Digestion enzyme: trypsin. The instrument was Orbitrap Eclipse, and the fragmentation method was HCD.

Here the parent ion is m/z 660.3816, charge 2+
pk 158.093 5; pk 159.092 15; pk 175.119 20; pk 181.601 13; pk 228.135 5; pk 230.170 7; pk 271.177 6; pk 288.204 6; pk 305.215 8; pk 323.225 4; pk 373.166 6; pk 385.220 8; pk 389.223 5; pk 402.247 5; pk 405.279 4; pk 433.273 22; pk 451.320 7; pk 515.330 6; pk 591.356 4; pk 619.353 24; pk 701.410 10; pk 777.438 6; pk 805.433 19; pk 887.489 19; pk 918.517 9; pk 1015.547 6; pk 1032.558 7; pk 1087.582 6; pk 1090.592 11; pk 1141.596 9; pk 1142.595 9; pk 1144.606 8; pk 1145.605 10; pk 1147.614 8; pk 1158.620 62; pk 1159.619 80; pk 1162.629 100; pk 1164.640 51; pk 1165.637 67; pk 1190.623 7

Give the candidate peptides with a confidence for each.
(+304.21)-QWWLNLR (prob. 99%)

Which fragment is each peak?
158.093 = y1-NH3, 159.092 = imm(W), 175.119 = y1, 271.177 = y2-NH3, 288.204 = y2, 305.215 = intact tag, 385.220 = y3-NH3, 402.247 = y3, 405.279 = a1, 433.273 = b1, 515.330 = y4, 591.356 = a2, 619.353 = b2, 701.410 = y5, 777.438 = a3, 805.433 = b3, 887.489 = y6, 918.517 = b4, 1032.558 = b5